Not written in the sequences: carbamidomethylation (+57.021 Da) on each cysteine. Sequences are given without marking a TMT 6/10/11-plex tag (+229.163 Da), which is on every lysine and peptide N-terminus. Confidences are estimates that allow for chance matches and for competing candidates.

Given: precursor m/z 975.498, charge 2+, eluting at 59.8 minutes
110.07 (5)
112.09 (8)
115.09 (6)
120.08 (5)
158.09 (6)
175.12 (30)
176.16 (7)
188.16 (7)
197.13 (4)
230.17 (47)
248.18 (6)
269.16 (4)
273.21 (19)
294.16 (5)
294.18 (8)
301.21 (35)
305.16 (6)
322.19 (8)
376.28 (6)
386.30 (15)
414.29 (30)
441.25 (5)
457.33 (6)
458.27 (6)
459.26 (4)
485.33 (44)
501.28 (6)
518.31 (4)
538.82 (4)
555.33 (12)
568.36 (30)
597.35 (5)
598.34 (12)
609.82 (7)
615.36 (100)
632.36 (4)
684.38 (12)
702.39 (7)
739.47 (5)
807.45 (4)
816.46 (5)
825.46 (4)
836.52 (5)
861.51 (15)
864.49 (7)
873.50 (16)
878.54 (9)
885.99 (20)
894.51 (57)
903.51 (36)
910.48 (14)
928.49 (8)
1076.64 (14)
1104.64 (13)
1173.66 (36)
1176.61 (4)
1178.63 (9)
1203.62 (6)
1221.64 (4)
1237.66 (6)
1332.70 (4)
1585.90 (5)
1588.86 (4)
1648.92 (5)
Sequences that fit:
  ALAM[+15.9949]PGRPES[+79.9663]PPVFR - confident
Elemental formula: C81[13C]4H138N22[15N]O25PS | Theoretical neutral mass: 1948.9797 Da | Explained intensity: 57% | Bond coverage: 8 of 14 | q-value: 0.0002 | Neutral mass: 1948.981 Da | Residues the ladder does not order: P5-S10, P12-V13
Fragment ions: y5 615.36; intact tag 230.17; b3 485.33; b1 301.21; b4-CH4SO 568.36; b2 414.29; y1 175.12; a1 273.21; a2 386.30; y8-H3PO4 910.48; b9-CH4SO 1104.64; y6-H3PO4 684.38; y5-NH3 598.34; b7-CH4SO 878.54; imm. R-NH3 112.09; internal PPV 294.18; y2 322.19; y1-NH3 158.09; y2-NH3 305.16; y4-NH3 501.28; a3 457.33; b10-H3PO4 1237.66; imm. F 120.08; internal PPVF 441.25; b4 632.36; y4 518.31; internal PV 197.13

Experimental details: The sample analysed here came from Homo sapiens. Proteins were proteolysed with trypsin. Instrument for these spectra: Q Exactive.